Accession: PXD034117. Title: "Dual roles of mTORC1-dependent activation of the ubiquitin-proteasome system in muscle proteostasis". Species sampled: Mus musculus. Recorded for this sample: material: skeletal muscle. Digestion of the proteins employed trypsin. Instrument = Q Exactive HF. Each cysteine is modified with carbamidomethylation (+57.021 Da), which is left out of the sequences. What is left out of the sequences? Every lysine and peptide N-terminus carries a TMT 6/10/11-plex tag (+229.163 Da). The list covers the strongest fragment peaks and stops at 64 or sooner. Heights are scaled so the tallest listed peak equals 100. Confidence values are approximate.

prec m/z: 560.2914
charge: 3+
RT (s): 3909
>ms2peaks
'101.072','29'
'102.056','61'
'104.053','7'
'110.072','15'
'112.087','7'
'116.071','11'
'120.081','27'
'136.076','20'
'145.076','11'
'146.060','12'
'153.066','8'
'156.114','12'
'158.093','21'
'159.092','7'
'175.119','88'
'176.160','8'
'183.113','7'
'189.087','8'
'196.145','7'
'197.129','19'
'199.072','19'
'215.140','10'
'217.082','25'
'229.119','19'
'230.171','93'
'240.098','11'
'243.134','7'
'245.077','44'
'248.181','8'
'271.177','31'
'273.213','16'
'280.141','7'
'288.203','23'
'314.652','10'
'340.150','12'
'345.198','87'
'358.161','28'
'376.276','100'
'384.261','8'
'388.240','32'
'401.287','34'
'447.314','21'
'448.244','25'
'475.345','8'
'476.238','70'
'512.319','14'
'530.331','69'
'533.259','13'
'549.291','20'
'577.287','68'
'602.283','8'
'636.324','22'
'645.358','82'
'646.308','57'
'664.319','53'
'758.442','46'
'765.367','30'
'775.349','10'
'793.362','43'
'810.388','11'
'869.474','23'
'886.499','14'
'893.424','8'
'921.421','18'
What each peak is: 175.119: y1 +R, 288.203: y2 +L, 401.287: y3 +I, 530.331: y4 +E, 645.358: y5 +D, 758.442: y6 +L, 886.499: y7 +Q, 345.198: b1 +D, 476.238: b2 +M, 577.287: b3 +T, 664.319: b4 +S, 793.362: b5 +E, 921.421: b6 +Q, 158.093: y1-NH3, 271.177: y2-NH3, 384.261: y3-NH3, 512.319: y4-H2O, 869.474: y7-NH3, 646.308: b4-H2O, 775.349: b5-H2O, 448.244: a2, 549.291: a3, 636.324: a4, 765.367: a5, 893.424: a6, 189.087: internal TS, 199.072: internal SE-H2O, 215.140: internal EI-CO, 217.082: internal SE, 229.119: internal LD, 243.134: internal EI, 245.077: internal DE, 340.150: internal LDE-H2O, 358.161: internal LDE, 101.072: imm Q, 102.056: imm E, 104.053: imm M, 112.087: imm R-NH3, 230.171: intact tag
First choice: DMTSEQLDEILR
Confidence in the match: 99%
Mods: only the fixed ones
Calculated mass: 1677.8446 Da
Intensity explained: 77%
Bond coverage: 11 of 11
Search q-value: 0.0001
Protein match: Sodium/potassium-transporting ATPase subunit alpha-2 (Atp1a2, Q6PIE5)
Measured neutral mass: 1677.852 Da
Residues whose order the peaks leave open: none